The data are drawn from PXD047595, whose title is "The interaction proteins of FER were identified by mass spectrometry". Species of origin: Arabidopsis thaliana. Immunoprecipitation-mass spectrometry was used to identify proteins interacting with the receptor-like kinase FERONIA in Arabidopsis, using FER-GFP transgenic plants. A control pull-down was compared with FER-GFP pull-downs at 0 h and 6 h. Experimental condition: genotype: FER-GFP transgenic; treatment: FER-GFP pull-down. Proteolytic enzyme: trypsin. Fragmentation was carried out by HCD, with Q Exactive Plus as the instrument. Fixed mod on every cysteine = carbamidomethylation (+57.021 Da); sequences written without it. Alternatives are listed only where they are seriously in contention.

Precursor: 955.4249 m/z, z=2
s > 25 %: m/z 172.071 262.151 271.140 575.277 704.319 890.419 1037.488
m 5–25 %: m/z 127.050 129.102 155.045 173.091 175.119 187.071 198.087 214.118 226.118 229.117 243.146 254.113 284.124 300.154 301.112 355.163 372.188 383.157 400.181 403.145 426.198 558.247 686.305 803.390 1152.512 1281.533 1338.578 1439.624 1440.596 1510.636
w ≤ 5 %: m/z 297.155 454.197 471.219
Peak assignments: 262.151 -> y2, 575.277 -> y5, 172.071 -> b2, 704.319 -> y6, 890.419 -> y8, 271.140 -> b3, 1037.488 -> y9, 1338.578 -> y12, 1439.624 -> y13, 1152.512 -> y10, 229.117 -> VE internal, 243.146 -> a3, 175.119 -> y1, 803.390 -> y7, 155.045 -> b2-NH3, 558.247 -> y5-NH3, 383.157 -> b4-NH3, 400.181 -> b4, 372.188 -> a4, 187.071 -> GE internal, 254.113 -> b3-NH3, 300.154 -> VEA internal, 214.118 -> NV internal, 686.305 -> y6-H2O, 173.091 -> AT internal, 403.145 -> TGED internal, 454.197 -> b5-NH3, 471.219 -> b5
Call: GNVEATGEDFSVEPTDSR
Reliability: very high
Mods: none | Error: +0.8 ppm | Explained intensity: 86% | Neutral mass: 1908.835 Da